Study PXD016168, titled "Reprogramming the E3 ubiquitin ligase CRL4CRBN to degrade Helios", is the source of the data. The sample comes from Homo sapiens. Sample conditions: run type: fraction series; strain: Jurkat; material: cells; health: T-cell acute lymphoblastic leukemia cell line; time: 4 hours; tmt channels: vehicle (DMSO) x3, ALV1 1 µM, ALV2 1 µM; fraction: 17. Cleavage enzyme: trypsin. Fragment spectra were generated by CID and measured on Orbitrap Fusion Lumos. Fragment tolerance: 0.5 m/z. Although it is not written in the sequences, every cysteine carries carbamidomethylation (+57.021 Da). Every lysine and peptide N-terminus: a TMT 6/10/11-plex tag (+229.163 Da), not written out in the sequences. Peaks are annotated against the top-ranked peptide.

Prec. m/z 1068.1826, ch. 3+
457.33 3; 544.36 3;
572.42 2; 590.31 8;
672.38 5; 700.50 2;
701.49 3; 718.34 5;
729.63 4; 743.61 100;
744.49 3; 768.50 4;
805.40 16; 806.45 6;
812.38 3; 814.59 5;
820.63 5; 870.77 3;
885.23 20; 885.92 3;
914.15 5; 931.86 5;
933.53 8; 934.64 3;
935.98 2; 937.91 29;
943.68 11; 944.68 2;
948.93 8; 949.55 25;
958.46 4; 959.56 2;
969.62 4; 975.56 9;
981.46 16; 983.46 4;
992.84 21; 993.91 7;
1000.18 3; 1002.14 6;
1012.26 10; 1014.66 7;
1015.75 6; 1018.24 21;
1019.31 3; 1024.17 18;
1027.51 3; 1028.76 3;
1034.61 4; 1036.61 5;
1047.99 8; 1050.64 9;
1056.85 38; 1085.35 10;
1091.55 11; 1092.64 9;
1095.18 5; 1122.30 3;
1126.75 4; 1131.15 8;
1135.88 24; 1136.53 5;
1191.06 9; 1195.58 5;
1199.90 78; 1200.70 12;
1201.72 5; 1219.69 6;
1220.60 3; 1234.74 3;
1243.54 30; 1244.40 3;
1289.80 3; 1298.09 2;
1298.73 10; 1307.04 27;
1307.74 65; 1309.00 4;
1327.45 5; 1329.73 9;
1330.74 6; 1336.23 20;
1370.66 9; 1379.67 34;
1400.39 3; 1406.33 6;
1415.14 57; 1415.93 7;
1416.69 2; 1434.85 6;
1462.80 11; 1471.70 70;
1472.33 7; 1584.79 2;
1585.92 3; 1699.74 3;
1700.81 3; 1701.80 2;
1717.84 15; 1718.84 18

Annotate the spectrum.
- b12^2, 743.61
- b21^2, 1199.90
- b27^2, 1471.70
- b26^2, 1415.14
- b18^2, 1056.85
- y18^2, 937.91
- b23^2, 1307.04
- b20^2, 1135.88
- b17^2, 992.84
- b15^2, 885.23
- y17 13C, 1718.84
- y8, 805.40
- y17, 1717.84
- y11, 1091.55
- b7, 943.68
- b19^2, 1085.35
- b11, 1329.73
- b21-18^2 or b21-17^2, 1191.06
- y11 13C, 1092.64
- y9, 933.53
- y6, 590.31
- b8, 1014.66
- y14, 1434.85
- y8 13C, 806.45
- b11 13C, 1330.74
- y12, 1219.69
- y19^2, 1002.14
- y21^2, 1095.18
- b14^2, 820.63
- y7, 718.34
- b6, 814.59
- y10, 1034.61
- y17-17, 1700.81
- y9 13C, 934.64
- b5, 701.49
- y12 13C, 1220.60
- b7 13C, 944.68
- y6-18, 572.42
- y17-17 13C, 1701.80

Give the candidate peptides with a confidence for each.
EAASLLEAGEERPGEQSQGTQSQGSALQD (0.99)